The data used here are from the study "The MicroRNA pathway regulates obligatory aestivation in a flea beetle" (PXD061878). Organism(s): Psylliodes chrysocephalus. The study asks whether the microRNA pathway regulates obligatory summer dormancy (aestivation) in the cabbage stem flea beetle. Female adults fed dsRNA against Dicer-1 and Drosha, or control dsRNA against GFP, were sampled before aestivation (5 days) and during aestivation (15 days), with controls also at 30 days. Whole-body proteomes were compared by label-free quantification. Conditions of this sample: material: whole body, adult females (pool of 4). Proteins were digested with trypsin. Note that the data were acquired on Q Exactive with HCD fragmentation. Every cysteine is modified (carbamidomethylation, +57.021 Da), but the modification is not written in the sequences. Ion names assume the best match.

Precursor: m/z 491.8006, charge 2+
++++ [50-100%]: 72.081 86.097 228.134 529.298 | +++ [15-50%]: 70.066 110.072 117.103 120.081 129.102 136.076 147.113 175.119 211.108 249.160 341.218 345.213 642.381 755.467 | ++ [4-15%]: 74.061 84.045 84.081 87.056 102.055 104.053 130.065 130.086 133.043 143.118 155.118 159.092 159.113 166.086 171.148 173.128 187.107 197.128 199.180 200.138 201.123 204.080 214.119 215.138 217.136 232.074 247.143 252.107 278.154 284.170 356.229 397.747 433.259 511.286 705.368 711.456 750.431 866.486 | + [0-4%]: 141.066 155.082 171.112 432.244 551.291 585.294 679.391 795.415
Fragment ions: 147.113 [y1]; 345.213 [y3]; 432.244 [y4]; 529.298 [y5]; 642.381 [y6]; 755.467 [y7]; 228.134 [b2]; 341.218 [b3]; 129.102 [y1-18]; 130.086 [y1-17]; 511.286 [y5-18]; 433.259 [y8-18^2]; 211.108 [b2-17]; 200.138 [a2]; 70.066 [immonium P]; 72.081 [immonium V]; 74.061 [immonium T]; 84.045 [immonium Q-17]; 84.081 [immonium K-17]; 86.097 [immonium L/I]
Best match: VQILPSPTK
Probability: 99%
Next best: none in contention
Formula: C45H79N11O13; Theoretical neutral mass: 981.5859 Da; Precursor mass error: +0.8 ppm; Stretches of unproven order: V1-Q2, P7-T8